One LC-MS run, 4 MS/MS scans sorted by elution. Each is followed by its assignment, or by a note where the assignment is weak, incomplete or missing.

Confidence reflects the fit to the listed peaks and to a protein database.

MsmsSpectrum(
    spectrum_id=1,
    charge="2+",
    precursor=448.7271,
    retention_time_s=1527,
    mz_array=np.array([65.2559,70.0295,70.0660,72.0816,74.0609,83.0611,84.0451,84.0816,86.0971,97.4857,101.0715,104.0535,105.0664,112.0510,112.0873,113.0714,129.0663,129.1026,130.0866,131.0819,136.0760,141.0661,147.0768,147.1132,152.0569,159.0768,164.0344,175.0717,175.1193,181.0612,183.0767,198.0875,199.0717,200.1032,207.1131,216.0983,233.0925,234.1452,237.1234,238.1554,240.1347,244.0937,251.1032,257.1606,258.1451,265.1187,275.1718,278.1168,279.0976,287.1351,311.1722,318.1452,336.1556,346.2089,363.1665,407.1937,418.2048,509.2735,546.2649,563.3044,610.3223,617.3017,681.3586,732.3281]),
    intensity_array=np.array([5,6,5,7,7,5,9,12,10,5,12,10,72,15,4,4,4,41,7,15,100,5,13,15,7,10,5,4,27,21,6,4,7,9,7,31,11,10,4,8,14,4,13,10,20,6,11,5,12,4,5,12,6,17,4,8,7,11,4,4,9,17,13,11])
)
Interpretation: SQATYAQK (prob. 0.98)
Calculated mass: 895.4399 Da; Precursor mass error: -0.3 ppm
Identified fragments:
147.1132  y1+
275.1718  y2+
346.2089  y3+
509.2735  y4+
610.3223  y5+
681.3586  y6+
216.0983  b2+
287.1351  b3+
129.1026  y1-H2O+
130.0866  y1-NH3+
257.1606  y2-H2O+
258.1451  y2-NH3+
198.0875  b2-H2O+
199.0717  b2-NH3+
732.3281  b7-H2O+
318.1452  internal ATY-H2O
336.1556  internal ATY
363.1665  internal YAQ
407.1937  internal ATYA
74.0609  immonium T
84.0451  immonium Q-NH3
84.0816  immonium K-NH3
101.0715  immonium Q
136.0760  immonium Y

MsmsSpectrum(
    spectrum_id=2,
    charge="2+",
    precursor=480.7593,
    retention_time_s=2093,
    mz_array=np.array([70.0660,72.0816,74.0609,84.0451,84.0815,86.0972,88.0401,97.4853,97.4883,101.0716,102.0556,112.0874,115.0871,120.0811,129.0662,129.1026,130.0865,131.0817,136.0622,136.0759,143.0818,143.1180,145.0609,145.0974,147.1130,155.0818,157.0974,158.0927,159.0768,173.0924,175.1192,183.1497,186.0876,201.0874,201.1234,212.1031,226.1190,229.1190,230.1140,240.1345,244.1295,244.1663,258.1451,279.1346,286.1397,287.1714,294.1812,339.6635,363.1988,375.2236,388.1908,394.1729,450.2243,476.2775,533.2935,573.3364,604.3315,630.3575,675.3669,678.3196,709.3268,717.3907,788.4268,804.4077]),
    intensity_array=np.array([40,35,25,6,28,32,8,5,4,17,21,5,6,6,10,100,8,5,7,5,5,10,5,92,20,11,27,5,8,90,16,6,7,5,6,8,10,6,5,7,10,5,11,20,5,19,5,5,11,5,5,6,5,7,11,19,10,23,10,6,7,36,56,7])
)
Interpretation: no reliable match

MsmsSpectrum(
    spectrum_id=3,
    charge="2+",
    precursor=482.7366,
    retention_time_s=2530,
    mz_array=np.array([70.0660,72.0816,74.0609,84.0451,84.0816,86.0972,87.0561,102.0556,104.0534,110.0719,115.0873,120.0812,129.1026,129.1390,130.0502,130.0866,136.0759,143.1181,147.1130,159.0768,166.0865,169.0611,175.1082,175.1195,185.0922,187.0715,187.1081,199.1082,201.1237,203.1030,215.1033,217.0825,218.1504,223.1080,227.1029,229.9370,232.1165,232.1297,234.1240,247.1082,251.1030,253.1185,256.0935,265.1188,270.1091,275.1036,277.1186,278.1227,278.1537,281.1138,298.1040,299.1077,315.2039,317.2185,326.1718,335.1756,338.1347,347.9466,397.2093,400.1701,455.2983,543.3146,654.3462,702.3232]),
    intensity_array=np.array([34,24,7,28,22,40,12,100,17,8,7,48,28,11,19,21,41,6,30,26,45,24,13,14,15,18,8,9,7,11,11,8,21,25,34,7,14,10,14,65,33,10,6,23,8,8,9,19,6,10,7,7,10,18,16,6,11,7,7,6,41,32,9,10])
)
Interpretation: EYEPEVAK (prob. 0.75)
Identified fragments:
147.1130  y1+
218.1504  y2+
317.2185  y3+
543.3146  y5+
129.1026  y1-H2O+
130.0866  y1-NH3+
201.1237  y2-NH3+
654.3462  y6-H2O+
275.1036  b2-H2O+
102.0556  a1+
265.1188  a2+
326.1718  internal PEV
397.2093  internal PEVA
70.0660  immonium P
72.0816  immonium V
84.0451  immonium E-H2O
84.0816  immonium K-NH3
136.0759  immonium Y

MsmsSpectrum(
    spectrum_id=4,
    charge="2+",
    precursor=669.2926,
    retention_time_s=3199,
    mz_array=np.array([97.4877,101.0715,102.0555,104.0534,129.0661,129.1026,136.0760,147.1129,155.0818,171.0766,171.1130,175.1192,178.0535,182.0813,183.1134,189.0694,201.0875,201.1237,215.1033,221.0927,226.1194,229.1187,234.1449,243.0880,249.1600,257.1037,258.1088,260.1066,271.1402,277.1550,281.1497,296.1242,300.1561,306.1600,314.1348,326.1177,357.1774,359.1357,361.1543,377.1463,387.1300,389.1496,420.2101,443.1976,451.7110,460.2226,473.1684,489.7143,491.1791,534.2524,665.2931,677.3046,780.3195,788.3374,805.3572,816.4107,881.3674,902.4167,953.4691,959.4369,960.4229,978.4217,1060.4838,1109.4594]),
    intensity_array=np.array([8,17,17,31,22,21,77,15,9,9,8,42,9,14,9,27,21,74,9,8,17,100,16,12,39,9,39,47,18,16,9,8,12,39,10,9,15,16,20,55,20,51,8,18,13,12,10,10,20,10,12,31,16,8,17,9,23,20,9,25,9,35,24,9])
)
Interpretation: VEMPTDMNGESK (prob. 0.99)
Calculated mass: 1336.5639 Da; Precursor mass error: +5.0 ppm
Identified fragments:
147.1129  y1+
234.1449  y2+
420.2101  y4+
534.2524  y5+
665.2931  y6+
780.3195  y7+
881.3674  y8+
978.4217  y9+
489.7143  y9++
1109.4594  y10+
229.1187  b2+
129.1026  y1-H2O+
201.1237  a2+
296.1242  internal PTD-H2O
314.1348  internal PTD
102.0555  immonium E
104.0534  immonium M

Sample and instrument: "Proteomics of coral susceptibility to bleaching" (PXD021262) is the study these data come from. Sample details: organism: Montipora capitata; material: coral tissue and skeletal matrix. Digestion of the proteins employed trypsin. These are HCD spectra acquired on Q Exactive.